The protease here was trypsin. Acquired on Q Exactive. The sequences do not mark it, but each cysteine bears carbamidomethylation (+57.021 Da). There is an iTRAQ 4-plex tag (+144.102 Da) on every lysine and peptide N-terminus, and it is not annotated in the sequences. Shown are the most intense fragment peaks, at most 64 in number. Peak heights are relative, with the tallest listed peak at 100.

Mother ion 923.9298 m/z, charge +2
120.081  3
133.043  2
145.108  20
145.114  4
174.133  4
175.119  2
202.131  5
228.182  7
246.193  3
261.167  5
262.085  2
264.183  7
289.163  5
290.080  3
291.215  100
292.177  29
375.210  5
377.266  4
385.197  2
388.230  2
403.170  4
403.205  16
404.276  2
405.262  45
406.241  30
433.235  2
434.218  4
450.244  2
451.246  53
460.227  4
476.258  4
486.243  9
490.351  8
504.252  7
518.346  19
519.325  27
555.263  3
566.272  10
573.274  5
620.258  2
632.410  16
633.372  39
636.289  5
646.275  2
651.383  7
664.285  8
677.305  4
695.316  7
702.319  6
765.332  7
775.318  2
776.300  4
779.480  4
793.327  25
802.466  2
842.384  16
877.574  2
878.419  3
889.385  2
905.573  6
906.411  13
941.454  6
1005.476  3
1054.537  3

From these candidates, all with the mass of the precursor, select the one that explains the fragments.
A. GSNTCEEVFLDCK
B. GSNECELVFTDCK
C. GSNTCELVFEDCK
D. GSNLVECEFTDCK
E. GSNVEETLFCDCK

Candidate C. b and y ions matched in the spectrum: 10 for A, 6 for B, 15 for C, 6 for D and 6 for E.

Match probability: 0.99
Fragment matches: 120.081 immonium F; 133.043 immonium C(cam); 145.108 tag ion; 202.131 b1; 261.167 a2; 262.085 internal-TC; 289.163 b2; 290.080 internal-CE; 291.215 y1; 375.210 a3; 385.197 b3-H2O; 403.205 b3; 433.235 y2-H2O; 434.218 y2-NH3; 451.246 y2; 476.258 a4; 486.243 b4-H2O; 504.252 b4; 566.272 y3; 636.289 a5; 646.275 b5-H2O; 664.285 b5; 677.305 y4-H2O; 695.316 y4; 765.332 a6; 775.318 b6-H2O; 776.300 b6-NH3; 793.327 b6; 842.384 y5; 878.419 a7; 889.385 b7-NH3; 906.411 b7; 941.454 y6; 1005.476 b8; 1054.537 y7